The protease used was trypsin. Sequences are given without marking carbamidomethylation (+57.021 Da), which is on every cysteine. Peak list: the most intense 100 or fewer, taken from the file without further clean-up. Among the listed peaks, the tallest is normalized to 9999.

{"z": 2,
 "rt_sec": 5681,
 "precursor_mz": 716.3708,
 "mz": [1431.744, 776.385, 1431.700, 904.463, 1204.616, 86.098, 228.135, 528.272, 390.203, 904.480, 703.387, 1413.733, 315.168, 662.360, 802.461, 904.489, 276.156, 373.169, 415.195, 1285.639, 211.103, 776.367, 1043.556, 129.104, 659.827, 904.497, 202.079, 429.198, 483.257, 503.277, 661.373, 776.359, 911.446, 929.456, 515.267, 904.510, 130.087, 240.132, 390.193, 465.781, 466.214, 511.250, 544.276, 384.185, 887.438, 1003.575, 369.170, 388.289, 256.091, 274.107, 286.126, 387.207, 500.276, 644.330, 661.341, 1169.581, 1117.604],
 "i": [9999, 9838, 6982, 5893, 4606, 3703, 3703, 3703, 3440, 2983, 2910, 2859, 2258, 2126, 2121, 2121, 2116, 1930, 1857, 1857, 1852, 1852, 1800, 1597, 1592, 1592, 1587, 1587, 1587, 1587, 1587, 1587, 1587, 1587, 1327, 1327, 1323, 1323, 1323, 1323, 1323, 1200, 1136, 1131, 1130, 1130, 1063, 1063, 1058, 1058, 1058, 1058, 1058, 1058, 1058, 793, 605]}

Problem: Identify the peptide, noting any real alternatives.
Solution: INSNVKDGTINEK (confident)

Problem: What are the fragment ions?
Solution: 86.098 immonium L/I; 129.104 y1-H2O; 130.087 y1-NH3; 228.135 b2; 276.156 y2; 315.168 b3; 373.169 y3-NH3; 390.203 y3; 415.195 internal NSNV; 503.277 y4; 511.250 b5-NH3; 528.272 b5; 644.330 y6-NH3; 659.827 y12++; 661.341 y6; 776.385 y7; 887.438 y8-NH3; 904.480 y8; 911.446 b9-H2O; 929.456 b9; 1117.604 y10; 1204.616 y11; 1285.639 b12; 1431.744 p